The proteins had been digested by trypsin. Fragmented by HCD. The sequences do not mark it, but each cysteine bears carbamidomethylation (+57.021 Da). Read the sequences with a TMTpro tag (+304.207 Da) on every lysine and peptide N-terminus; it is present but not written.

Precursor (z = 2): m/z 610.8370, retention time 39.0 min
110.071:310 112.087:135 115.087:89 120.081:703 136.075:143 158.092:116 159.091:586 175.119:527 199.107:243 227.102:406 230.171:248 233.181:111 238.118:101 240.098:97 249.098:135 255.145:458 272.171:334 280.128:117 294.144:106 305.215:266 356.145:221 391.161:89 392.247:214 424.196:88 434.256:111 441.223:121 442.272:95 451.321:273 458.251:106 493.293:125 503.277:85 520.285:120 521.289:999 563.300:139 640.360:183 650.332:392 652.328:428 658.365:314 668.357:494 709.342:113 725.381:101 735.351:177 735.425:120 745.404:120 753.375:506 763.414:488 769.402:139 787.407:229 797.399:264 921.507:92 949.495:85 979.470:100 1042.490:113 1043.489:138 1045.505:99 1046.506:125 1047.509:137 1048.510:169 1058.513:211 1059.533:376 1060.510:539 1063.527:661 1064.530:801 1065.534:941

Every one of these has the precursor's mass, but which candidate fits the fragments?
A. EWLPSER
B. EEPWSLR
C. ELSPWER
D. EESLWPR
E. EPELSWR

D (EESLWPR).

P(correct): 0.90
Annotation:
112.087	immonium R-NH3
158.092	y_1-NH3
159.091	immonium W
175.119	y_1
255.145	y_2-NH3
272.171	y_2
305.215	whole tag
434.256	b_1
441.223	y_3-NH3
458.251	y_3
563.300	b_2
640.360	y_5-H2O
650.332	b_3
658.365	y_5
735.425	a_4
745.404	b_4-H2O
763.414	b_4
769.402	y_6-H2O
787.407	y_6
949.495	b_5